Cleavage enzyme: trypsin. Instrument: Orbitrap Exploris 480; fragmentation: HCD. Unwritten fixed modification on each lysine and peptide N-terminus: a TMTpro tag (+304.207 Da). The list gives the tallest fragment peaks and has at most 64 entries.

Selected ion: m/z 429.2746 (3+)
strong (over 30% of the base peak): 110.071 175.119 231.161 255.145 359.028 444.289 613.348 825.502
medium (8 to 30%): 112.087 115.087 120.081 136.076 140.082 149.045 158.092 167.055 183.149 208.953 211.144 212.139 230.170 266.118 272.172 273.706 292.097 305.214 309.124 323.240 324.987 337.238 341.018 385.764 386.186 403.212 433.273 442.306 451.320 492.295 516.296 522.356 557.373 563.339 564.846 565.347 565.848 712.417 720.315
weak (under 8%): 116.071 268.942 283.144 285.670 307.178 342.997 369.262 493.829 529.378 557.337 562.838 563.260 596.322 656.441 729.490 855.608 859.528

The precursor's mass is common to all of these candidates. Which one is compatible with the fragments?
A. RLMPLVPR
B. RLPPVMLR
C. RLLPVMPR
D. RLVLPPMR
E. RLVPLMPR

Answer: E (RLVPLMPR).

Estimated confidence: 0.99
Assignments: 112.087: Imm-R-NH3 | 158.092: y1-NH3 | 175.119: y1 | 231.161: b1^2 | 255.145: y2-NH3 | 272.172: y2 | 305.214: tag ion | 307.178: y5^2 | 337.238: b3^2 | 385.764: b4^2 | 386.186: y3-NH3 | 403.212: y3 | 442.306: b5^2 | 516.296: y4 | 557.373: b2-NH3 | 596.322: y5-NH3 | 613.348: y5 | 656.441: b3-NH3 | 712.417: y6 | 825.502: y7